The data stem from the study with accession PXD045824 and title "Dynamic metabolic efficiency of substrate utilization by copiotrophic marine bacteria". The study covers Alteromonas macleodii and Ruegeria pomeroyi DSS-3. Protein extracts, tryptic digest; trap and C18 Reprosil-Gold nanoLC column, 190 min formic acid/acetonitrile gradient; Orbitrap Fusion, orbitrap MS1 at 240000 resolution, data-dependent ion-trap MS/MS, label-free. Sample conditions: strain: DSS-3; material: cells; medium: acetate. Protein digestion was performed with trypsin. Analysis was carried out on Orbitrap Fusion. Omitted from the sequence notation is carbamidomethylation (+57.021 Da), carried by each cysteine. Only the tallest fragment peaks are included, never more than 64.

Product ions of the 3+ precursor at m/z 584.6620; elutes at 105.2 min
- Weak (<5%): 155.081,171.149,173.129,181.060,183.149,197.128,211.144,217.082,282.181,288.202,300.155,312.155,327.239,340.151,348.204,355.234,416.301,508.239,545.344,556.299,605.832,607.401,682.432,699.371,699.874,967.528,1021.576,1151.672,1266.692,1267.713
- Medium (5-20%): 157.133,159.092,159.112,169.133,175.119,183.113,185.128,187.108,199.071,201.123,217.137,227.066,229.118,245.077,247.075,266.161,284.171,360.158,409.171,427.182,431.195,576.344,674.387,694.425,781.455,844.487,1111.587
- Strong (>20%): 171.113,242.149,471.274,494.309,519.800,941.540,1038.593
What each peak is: 155.08 [int. PG] | 157.13 [int. AL-CO] | 171.11 [b_2] | 175.12 [y_1] | 183.15 [int. LP-CO] | 185.13 [int. AL] | 201.12 [int. DL-CO] | 211.14 [int. LP] | 229.12 [int. DL] | 242.15 [b_3] | 247.08 [int. MD] | 288.20 [y_2] | 300.16 [int. GLE] | 327.24 [a_4] | 355.23 [b_4] | 360.16 [int. LMD] | 416.30 [y_3] | 431.20 [int. ALMD] | 471.27 [y_8++] | 519.80 [y_9++] | 545.34 [y_4] | 576.34 [y_10++] | 674.39 [y_5] | 699.37 [y_12++] | 699.87 [y_12++ iso1] | 844.49 [y_7] | 941.54 [y_8] | 1021.58 [y_9-NH3] | 1038.59 [y_9] | 1151.67 [y_10] | 1266.69 [y_11]
Leading candidate: AVALMDLPPGLEEKIR
Probability: 0.99
Elemental formula: C78H134N20O23S | Precursor mass error: -0.6 ppm | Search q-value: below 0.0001 | Precursor neutral mass: 1750.964 Da | Residues the ladder does not order: A1-V2, G10-L11